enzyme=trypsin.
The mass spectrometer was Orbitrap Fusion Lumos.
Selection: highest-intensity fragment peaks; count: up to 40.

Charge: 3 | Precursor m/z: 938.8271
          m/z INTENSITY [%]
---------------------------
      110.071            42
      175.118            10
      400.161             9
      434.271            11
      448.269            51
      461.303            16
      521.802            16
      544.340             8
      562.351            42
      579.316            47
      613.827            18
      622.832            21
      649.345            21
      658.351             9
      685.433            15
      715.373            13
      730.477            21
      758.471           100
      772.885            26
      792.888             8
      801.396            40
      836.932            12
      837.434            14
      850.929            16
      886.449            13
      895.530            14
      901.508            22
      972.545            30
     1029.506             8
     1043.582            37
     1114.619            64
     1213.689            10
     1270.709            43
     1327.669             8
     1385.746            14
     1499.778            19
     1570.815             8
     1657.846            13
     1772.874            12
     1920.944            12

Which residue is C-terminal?
Arginine, symbol R.

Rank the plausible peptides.
#1 [+304.2071]-GVTPVHFDSANDGVAAASEAVNLLR, 99%

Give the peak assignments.
110.07: H immonium, 175.12: y1, 400.16: internal HFD, 448.27: b6^2, 461.30: b2, 521.80: b7^2, 544.34: b3-H2O, 562.35: b3, 579.32: b8^2, 613.83: b9-H2O^2, 622.83: b9^2, 649.35: b10-H2O^2, 658.35: b10^2, 685.43: y6, 715.37: b11^2, 730.48: a5, 758.47: b5, 772.89: b12^2, 792.89: b13-NH3^2, 801.40: b13^2, 850.93: b14^2, 886.45: b15^2, 895.53: b6, 901.51: y8, 972.55: y9, 1043.58: y10, 1114.62: y11, 1213.69: y12, 1270.71: y13, 1385.75: y14, 1499.78: y15, 1570.82: y16, 1657.85: y17, 1772.87: y18